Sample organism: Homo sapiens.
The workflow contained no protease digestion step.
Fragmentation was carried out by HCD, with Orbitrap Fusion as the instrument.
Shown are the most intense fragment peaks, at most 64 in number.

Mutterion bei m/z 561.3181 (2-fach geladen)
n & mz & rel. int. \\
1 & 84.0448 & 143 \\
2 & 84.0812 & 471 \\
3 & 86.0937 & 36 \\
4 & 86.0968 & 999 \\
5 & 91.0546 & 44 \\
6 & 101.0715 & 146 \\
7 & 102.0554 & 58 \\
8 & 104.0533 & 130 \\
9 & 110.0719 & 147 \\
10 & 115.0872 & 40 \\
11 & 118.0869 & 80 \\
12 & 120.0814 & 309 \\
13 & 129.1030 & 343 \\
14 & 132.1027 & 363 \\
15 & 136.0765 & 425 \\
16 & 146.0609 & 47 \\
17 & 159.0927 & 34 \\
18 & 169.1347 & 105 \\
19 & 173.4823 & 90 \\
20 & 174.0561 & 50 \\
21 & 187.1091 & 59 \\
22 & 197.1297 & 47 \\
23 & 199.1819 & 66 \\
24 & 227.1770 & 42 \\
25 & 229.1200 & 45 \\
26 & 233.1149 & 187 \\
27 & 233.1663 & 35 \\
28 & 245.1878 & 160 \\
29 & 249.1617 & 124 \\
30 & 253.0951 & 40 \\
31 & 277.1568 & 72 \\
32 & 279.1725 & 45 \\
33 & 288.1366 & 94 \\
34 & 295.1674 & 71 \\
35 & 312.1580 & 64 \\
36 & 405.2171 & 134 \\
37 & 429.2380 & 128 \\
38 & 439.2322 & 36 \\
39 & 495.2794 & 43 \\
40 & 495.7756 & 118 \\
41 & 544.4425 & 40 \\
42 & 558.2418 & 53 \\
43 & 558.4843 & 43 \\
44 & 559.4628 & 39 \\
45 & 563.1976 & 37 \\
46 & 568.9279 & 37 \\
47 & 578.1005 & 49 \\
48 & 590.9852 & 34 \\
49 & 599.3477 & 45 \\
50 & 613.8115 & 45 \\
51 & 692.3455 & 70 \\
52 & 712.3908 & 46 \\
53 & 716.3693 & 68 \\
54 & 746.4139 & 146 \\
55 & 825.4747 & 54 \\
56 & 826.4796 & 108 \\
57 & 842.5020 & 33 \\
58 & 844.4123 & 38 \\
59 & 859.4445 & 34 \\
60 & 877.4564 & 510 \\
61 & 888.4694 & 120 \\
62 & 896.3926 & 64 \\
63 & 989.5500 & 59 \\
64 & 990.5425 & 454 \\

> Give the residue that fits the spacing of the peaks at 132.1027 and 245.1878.
The spacing comes out at 113.0851. That corresponds to leucine or isoleucine (L/I), residue mass 113.0841.

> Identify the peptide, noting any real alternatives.
KLVEEFMLL
P(correct): 0.95

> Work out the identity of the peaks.
84.0448 → immonium E-H2O
84.0812 → immonium K-NH3
86.0968 → immonium L/I
102.0554 → immonium E
104.0533 → immonium M
120.0814 → immonium F
132.1027 → y1
227.1770 → y2-H2O
229.1200 → internal VE
245.1878 → y2
439.2322 → b7 2+
495.7756 → b8 2+
599.3477 → b5
746.4139 → b6
859.4445 → b7-H2O
877.4564 → b7
990.5425 → b8

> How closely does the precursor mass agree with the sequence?
+1.3 ppm, based on a calculated m/z of 561.3174.

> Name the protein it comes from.
DIS3-like exonuclease 2 (DIS3L2, Q8IYB7), residues 580 to 588.

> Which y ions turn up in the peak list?
y1 and y2.

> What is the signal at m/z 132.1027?
The annotation at m/z 132.1027 is y1, which stands for the last residue (L), charge 1+.